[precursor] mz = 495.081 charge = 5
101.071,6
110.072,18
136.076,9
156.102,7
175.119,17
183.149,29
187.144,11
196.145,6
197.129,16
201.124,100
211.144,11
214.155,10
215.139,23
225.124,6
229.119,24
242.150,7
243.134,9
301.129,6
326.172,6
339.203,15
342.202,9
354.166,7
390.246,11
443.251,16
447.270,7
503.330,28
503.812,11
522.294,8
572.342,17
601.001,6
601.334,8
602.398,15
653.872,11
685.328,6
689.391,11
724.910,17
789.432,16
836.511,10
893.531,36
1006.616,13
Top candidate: DILTPIQIEAAYHLGPHVISKR
Confidence in the match: 0.99
Mods: none
Elemental formula: C113H183N31O31
Explained intensity: 92%
Backbone bonds with an ion: 15 of 21
Taxon: Homo sapiens
Order not fixed by the main ion series: D1-I2, P5-I8, P16-H17, S20-K21
Assigned peaks:
101.071,6 Q immonium
110.072,18 H immonium
136.076,9 Y immonium
156.102,7 n/a
175.119,17 y1
183.149,29 internal PI-CO
187.144,11 internal LT-CO
196.145,6 n/a
197.129,16 internal LT-H2O
201.124,100 a2
211.144,11 internal PI
214.155,10 internal IQ-CO
215.139,23 internal LT
225.124,6 internal IE-H2O
229.119,24 b2
242.150,7 internal IQ
243.134,9 internal IE
301.129,6 internal YH
326.172,6 n/a
339.203,15 internal PIQ
342.202,9 b3
354.166,7 n/a
390.246,11 y3
443.251,16 b4
447.270,7 y8++
503.330,28 y4
503.812,11 y9++
522.294,8 b5-H2O
572.342,17 y10++
601.001,6 n/a
601.334,8 n/a
602.398,15 y5
653.872,11 y11++
685.328,6 n/a
689.391,11 y12++
724.910,17 y13++
789.432,16 y14++
836.511,10 y7
893.531,36 y8
1006.616,13 y9

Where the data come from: Sample conditions: material: SDS-PAGE gel band of immunoprecipitate; treatment: immunoprecipitation with monoclonal antibody; extract: antibody pull-down, in-gel digest. Digested with trypsin. Dissociation method: HCD.